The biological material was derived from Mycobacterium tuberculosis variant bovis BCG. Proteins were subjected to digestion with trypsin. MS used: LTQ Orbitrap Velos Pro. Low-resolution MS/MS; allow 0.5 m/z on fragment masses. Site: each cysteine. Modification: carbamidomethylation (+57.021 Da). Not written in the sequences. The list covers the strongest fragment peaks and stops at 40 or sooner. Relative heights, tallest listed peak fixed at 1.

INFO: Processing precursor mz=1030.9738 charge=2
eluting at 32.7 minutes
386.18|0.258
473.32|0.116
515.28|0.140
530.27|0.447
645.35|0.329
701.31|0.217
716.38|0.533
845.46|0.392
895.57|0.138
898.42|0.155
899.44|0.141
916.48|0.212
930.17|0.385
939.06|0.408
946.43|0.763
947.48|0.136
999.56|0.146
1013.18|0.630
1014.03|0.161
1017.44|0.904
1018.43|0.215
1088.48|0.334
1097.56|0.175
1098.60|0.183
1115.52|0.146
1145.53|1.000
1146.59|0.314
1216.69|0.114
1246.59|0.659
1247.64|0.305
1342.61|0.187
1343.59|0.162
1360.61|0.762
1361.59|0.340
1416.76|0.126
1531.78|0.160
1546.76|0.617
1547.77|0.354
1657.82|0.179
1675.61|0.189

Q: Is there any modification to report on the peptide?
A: Nope.

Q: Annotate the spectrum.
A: y3+ +PNR at 386.18, y4+ +S at 473.32, y5+ +G at 530.27, y6+ +D at 645.35, y7+ +A at 716.38, y8+ +E at 845.46, y9+ +T at 946.43, y10+ +A at 1017.44, y11+ +A at 1088.48, y12+ +G at 1145.53, y13+ +T at 1246.59, y14+ +N at 1360.61, y15+ +W at 1546.76, y17++ +GW at 895.57, y18++ +S at 939.06, b5+ at 515.28, b6+ +W at 701.31, b8+ +NT at 916.48, b11+ +GAA at 1115.52, b12+ +T at 1216.69, b14+ +EA at 1416.76, b15+ +D at 1531.78, b17+ +GS at 1675.61, y14-H2O+ at 1342.61, b8-H2O+ at 898.42, b11-H2O+ at 1097.56, b11-NH3+ at 1098.60, b17-H2O+ at 1657.82, y9+ isotope at 947.48, y10+ isotope at 1018.43, y12+ isotope at 1146.59, y13+ isotope at 1247.64, y14+ isotope at 1361.59, y15+ isotope at 1547.77

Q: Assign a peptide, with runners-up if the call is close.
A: AISGWWNTGAATEADGSPNR
Est. probability: 99%
Not ruled out: n/a

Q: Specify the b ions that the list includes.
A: b5, b6, b8, b11, b12, b14, b15 and b17.

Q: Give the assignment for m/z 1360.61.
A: What appears at m/z 1360.61 is y14+, namely the last 14 residues (NTGAATEADGSPNR), charge 1+.